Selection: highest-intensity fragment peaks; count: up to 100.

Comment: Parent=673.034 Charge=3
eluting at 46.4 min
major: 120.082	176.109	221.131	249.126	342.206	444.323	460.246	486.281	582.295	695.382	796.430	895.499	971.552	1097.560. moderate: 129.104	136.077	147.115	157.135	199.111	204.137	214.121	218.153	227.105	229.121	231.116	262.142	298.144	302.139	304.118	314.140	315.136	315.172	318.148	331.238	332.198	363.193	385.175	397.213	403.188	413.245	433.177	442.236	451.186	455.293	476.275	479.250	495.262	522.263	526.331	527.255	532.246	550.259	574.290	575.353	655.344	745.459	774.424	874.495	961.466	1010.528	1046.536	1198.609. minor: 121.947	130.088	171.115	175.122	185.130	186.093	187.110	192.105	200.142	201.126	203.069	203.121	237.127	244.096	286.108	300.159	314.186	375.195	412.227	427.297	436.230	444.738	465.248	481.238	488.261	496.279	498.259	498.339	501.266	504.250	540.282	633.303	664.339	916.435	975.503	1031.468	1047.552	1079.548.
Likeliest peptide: LGNDKFVNSAPEAVVLSEK
Estimated confidence: very strong, 99%
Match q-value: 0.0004; Precursor neutral mass: 2016.080 Da; Order taken from the database: L1-G2, N3-V7, A13-V14, S17-E18
What each peak is:
120.082,imm. F
129.104,y1-H2O
130.088,y1-NH3
147.115,y1
171.115,b2
363.193,y3
436.230,b8-NH3^2
444.738,b8^2
476.275,y4
479.250,b9-H2O^2
486.281,y9^2
488.261,b9^2
575.353,y5
745.459,y7
774.424,b7
874.495,y8
971.552,y9
975.503,b9
1046.536,b10
Further peaks fit a co-eluting peptide: FTSDVTLSYQGK, charge 2, m/z 673.34; its peaks: y2 204.137, b2 249.126, y3 332.198, b4 451.186, y4 495.262, b5 550.259, y5 582.295, y6 695.382, y7 796.430, y8 895.499, y9 1010.528, y10 1097.560, y11 1198.609

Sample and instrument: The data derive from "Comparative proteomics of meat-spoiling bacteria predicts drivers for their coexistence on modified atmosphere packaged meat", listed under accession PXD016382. Five meat-spoiling bacteria (Brochothrix thermosphacta and four lactic acid bacteria of the genera Carnobacterium and Leuconostoc) were grown in a meat simulation medium under constant aeration with air, 100% N2, 30% CO2/70% O2 or 30% CO2/70% N2. The study asks how oxygen and carbon dioxide reshape each species' proteome, using label-free quantitative proteomics of exponential-phase cells from triplicate cultures. The sample: material: bacterial cells; medium: meat simulation medium; time: exponential growth phase. Proteins were cut into peptides with trypsin. Setup: Q Exactive HF-X, HCD.